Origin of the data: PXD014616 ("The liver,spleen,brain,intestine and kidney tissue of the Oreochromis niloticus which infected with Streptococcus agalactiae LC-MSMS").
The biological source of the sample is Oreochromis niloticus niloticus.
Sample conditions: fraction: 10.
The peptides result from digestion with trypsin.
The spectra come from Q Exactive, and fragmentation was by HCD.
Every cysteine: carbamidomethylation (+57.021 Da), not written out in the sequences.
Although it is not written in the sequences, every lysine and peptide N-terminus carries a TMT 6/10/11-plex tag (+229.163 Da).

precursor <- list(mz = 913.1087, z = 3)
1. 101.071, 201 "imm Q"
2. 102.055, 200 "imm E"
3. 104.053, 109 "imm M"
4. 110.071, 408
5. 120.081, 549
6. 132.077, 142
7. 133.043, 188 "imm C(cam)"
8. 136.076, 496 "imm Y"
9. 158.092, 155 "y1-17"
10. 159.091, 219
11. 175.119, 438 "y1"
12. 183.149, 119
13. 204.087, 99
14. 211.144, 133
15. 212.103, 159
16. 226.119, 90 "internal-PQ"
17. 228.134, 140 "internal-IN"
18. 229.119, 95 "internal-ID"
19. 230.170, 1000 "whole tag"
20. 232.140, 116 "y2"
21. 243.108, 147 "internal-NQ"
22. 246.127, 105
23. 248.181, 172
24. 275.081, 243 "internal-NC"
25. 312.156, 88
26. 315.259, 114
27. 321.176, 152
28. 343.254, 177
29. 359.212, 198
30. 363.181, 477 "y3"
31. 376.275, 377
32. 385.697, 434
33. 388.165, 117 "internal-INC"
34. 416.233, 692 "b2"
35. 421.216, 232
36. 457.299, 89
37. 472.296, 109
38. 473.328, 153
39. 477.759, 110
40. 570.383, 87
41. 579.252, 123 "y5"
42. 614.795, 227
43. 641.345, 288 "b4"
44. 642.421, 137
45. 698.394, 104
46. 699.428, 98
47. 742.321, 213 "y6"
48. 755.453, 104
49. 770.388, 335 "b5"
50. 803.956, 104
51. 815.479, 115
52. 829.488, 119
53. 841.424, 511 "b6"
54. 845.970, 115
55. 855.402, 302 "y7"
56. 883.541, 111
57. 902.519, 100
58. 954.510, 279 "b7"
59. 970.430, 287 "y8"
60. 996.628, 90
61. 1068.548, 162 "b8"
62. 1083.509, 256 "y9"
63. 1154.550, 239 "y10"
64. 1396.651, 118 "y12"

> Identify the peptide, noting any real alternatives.
ADPQEAINCLNQAIDIYTDMGR
How sure: 0.99

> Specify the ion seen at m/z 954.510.
Identity of m/z 954.510: b7 - the first 7 residues (ADPQEAI), charge 1+.

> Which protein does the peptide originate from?
Beta-soluble NSF attachment protein (napba, I3IYU1), residues 97 to 118.

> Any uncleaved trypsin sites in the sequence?
None present.